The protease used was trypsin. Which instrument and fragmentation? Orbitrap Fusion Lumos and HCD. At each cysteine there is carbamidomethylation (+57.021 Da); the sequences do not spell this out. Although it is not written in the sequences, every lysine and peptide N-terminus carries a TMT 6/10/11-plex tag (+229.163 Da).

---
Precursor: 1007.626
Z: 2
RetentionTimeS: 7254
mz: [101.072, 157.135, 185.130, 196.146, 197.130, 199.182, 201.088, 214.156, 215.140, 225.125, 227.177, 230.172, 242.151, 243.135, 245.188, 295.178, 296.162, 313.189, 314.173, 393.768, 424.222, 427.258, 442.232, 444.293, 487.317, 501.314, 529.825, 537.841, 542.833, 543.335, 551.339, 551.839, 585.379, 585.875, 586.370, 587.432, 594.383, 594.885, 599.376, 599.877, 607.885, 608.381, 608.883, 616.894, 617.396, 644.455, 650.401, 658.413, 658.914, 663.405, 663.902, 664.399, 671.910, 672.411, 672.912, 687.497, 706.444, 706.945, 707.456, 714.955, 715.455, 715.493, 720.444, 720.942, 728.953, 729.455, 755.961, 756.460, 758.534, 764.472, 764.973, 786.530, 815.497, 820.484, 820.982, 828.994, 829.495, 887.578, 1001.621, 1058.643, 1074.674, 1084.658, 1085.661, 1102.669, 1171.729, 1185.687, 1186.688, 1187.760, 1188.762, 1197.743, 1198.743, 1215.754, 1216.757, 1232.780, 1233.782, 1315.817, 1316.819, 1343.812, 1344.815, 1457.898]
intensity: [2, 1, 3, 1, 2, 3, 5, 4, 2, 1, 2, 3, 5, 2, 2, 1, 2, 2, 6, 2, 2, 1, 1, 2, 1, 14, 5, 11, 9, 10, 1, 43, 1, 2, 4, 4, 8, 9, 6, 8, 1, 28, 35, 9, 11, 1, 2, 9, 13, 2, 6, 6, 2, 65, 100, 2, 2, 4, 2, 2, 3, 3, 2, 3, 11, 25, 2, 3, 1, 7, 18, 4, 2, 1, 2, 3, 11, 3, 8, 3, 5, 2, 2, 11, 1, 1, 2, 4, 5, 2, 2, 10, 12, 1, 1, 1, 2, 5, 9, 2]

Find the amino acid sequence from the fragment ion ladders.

With m/z 1007.626 and charge 2+, the precursor has a neutral mass of 2013.237 Da.

b ladder, read from the N-terminal end, beginning with a proton (1.007):
b1 587.432: +586.425 = K(+229.16) with the terminal +229.16
b2 644.455: +57.023 = G
b3 715.493: +71.038 = A
b4 786.530: +71.037 = A
b5 887.578: +101.048 = T
b6 1001.621: +114.043 = N
b7 1102.669: +101.048 = T
b8 1215.754: +113.085 = L/I
b9 1343.812: +128.058 = Q
Taking water and the last b ion from MH+ leaves 652.42 = a gap, not read here

Together the steps give KGAATNTLQ[652.42], with each open stretch written as its mass. L stands for leucine or isoleucine, which have the same mass.

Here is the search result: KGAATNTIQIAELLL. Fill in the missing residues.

652.42 = IAELLL (calculated 652.416)
The whole peptide comes to 2013.224 Da, against 2013.237 measured.

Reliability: 0.99
What each peak is: 245.19 y2 +LL, 487.32 y4 +EL, 587.43 b1 +K, 644.46 b2 +G, 715.49 b3 +A, 786.53 b4 +A, 887.58 b5 +T, 1001.62 b6 +N, 1102.67 b7 +T, 551.84 b7++, 1215.75 b8 +I, 608.38 b8++, 1343.81 b9 +Q, 672.41 b9++, 728.95 b10++ +I, 764.47 b11++ +A, 828.99 b12++ +E, 227.18 y2-H2O, 1084.66 b7-H2O, 542.83 b7-H2O++, 1197.74 b8-H2O, 599.38 b8-H2O++, 663.41 b9-H2O++, 663.90 b9-NH3++, 720.44 b10-NH3++, 755.96 b11-NH3++, 820.48 b12-NH3++, 687.50 a3, 758.53 a4, 1074.67 a7, 1187.76 a8, 1315.82 a9, 296.16 int. IAE-H2O, 313.19 int. QIA, 314.17 int. IAE, 427.26 int. IAEL, 442.23 int. QIAE, 101.07 immonium Q, 230.17 whole tag, 543.34 b7-H2O++ iso1, 599.88 b8-H2O++ iso1, 608.88 b8++ iso1, 664.40 b9-NH3++ iso1, 672.91 b9++ iso1, 720.94 b10-NH3++ iso1, 756.46 b11-NH3++ iso1, 1085.66 b7-H2O iso1, 1188.76 a8 iso1, 1198.74 b8-H2O iso1, 1216.76 b8 iso1, 1316.82 a9 iso1